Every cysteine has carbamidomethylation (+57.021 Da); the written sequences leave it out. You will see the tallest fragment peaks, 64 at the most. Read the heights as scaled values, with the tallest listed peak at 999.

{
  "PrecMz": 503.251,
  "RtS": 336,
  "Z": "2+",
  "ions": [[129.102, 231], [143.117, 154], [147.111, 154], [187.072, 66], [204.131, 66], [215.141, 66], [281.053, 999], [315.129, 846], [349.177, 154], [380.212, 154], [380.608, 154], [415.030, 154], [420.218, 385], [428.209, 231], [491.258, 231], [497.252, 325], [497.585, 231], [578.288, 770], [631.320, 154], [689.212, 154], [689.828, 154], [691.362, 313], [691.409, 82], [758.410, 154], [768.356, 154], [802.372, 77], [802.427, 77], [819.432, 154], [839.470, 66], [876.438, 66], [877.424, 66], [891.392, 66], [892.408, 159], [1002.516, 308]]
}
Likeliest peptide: DAQISAASSR (prob. 99%)
Modifications: none
Chemical formula: C39H68N14O17
Monoisotopic mass: 1004.4887 Da
Share of listed intensity explained: 42%
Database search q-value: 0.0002
Precursor neutral mass: 1004.487 Da
Order taken from the database: D1-A2, S8-R10
Fragment assignments:
  187.072 b2
  315.129 b3
  349.177 y3
  420.218 y4
  428.209 b4
  491.258 y5
  578.288 y6
  691.362 y7
  819.432 y8

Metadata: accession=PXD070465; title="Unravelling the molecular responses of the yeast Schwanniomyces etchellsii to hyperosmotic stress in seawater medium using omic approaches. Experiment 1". Recorded for this sample: organism: Schwanniomyces etchellsii; strain: CECT 11406; material: yeast cells. Protease for the digest: trypsin. The spectra were recorded on TripleTOF 6600+.